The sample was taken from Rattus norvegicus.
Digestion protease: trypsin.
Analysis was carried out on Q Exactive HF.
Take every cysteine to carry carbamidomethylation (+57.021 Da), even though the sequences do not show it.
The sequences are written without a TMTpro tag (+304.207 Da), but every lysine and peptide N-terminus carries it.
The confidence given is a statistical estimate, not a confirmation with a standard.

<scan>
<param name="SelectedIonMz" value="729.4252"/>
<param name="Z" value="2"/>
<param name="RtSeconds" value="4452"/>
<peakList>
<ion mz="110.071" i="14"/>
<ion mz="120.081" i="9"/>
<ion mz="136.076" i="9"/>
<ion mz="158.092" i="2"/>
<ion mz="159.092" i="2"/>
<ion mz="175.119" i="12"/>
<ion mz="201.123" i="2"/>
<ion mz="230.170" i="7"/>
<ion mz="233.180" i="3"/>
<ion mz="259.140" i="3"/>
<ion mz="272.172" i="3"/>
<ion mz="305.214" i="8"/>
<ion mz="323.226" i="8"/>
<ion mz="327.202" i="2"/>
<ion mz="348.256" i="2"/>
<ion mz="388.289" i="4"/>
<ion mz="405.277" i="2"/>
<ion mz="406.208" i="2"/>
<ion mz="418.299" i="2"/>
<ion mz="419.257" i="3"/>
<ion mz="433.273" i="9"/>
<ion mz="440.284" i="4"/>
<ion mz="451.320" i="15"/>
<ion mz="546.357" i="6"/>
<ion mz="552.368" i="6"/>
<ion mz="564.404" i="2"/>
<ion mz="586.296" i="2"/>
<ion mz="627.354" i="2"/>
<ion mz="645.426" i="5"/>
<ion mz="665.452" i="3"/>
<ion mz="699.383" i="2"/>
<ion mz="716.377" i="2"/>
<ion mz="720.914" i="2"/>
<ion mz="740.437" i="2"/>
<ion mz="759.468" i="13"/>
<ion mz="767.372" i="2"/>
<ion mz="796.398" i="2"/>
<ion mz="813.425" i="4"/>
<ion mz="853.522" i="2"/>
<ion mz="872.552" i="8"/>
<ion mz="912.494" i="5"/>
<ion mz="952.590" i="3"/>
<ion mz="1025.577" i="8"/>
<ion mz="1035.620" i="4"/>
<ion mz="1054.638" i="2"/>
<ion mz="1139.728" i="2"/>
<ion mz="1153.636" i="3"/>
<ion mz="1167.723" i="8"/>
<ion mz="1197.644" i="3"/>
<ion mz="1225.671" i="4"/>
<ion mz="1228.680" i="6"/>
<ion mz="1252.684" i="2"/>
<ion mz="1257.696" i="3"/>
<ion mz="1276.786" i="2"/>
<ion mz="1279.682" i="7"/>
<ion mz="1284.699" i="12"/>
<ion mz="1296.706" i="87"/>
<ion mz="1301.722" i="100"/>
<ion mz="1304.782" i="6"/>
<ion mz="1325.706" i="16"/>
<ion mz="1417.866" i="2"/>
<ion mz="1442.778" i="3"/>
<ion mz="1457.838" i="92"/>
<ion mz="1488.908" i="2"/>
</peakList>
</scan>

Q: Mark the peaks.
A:
120.081,Imm-F
136.076,Imm-Y
158.092,y1-NH3
175.119,y1
259.140,y2-NH3
305.214,intact tag
405.277,a1
406.208,y3-NH3
433.273,b1
546.357,b2
586.296,y4
645.426,b3
699.383,y5
720.914,p-NH3++
759.468,b4
796.398,y6-NH3
813.425,y6
872.552,b5
912.494,y7
1025.577,y8
1035.620,b6
1457.838,p

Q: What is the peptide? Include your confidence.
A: QLVNIYFTR
Conf.: near certain

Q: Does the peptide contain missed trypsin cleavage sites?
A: None were missed.

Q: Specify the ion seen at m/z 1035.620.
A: Identity of m/z 1035.620: b6 - the first 6 residues (QLVNIY), charge 1+.

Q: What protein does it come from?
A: E3 ubiquitin-protein ligase HACE1 (Hace1, D3ZBM7), residues 656 to 664.

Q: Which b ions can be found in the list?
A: b1, b2, b3, b4, b5 and b6.